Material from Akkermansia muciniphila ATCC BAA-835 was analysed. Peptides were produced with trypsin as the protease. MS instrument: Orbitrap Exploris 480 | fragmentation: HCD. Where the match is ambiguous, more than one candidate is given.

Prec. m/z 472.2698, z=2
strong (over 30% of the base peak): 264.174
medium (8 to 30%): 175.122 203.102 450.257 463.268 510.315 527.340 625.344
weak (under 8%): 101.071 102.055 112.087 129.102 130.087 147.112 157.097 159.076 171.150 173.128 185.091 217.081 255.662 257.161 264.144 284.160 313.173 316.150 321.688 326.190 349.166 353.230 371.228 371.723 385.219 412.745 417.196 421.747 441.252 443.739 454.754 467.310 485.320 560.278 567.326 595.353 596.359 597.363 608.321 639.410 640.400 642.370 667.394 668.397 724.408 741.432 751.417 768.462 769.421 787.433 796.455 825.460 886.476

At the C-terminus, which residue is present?
R (arginine).

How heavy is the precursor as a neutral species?
Take the m/z, subtract 1.00728, multiply what remains by 2, and you get 942.525 Da.

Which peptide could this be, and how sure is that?
TTVDPVRR
Match confidence: secure, 99%

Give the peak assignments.
175.122 y(1)+, 527.340 y(4)+, 264.174 y(4)++, 642.370 y(5)+, 321.688 y(5)++, 741.432 y(6)+, 371.228 y(6)++, 421.747 y(7)++, 203.102 b(2)+, 417.196 b(4)+, 769.421 b(7)+, 385.219 b(7)++, 510.315 y(4)-NH3+, 255.662 y(4)-NH3++, 625.344 y(5)-NH3+, 313.173 y(5)-NH3++, 724.408 y(6)-NH3+, 825.460 y(7)-NH3+, 412.745 y(7)-H2O++, 185.091 b(2)-H2O+, 284.160 b(3)-H2O+, 751.417 b(7)-H2O+, 463.268 precursor-H2O++, 316.150 TVD internal, 353.230 PVR internal, 112.087 imm. R-NH3

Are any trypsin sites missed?
Missed cleavage count: 1; located after R7.